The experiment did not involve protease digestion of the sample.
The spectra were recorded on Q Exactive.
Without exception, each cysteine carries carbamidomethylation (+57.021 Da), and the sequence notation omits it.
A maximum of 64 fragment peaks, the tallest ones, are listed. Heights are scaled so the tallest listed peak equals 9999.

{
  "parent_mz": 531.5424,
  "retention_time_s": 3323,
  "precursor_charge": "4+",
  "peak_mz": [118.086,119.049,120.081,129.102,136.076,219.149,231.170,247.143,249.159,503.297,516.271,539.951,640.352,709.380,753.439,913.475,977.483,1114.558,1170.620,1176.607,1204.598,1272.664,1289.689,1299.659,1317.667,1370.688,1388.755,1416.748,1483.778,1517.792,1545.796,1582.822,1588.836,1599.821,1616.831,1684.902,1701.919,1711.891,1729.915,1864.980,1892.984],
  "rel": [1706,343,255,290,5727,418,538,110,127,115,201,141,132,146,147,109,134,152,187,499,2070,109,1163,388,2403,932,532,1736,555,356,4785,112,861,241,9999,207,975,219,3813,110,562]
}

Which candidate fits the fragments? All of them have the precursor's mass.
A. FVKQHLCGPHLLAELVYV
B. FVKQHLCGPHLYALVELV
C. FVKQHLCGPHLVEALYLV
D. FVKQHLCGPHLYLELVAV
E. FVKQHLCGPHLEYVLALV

C = FVKQHLCGPHLVEALYLV. Matching the b and y ions to the spectrum gives 10 for A, 12 for B, 16 for C, 10 for D and 12 for E.

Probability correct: 99%
Labelled peaks: b_14+ at 1616.831; imm. Y at 136.076; b_13+ at 1545.796; b_15+ at 1729.915; b_11+ at 1317.667; b_10+ at 1204.598; b_12+ at 1416.748; y_1+ at 118.086; a_11+ at 1289.689; a_15+ at 1701.919; y_12+ at 1370.688; a_14+ at 1588.836; b_16+ at 1892.984; y_13+ at 1483.778; y_2+ at 231.170; a_12+ at 1388.755; a_10+ at 1176.607; a_2+ at 219.149; b_11-H2O+ at 1299.659; a_13+ at 1517.792; imm. F at 120.081; b_14-NH3+ at 1599.821; b_15-H2O+ at 1711.891; b_6+ at 753.439; b_5+ at 640.352; b_4+ at 503.297; a_16+ at 1864.980; b_2+ at 247.143; b_7+ at 913.475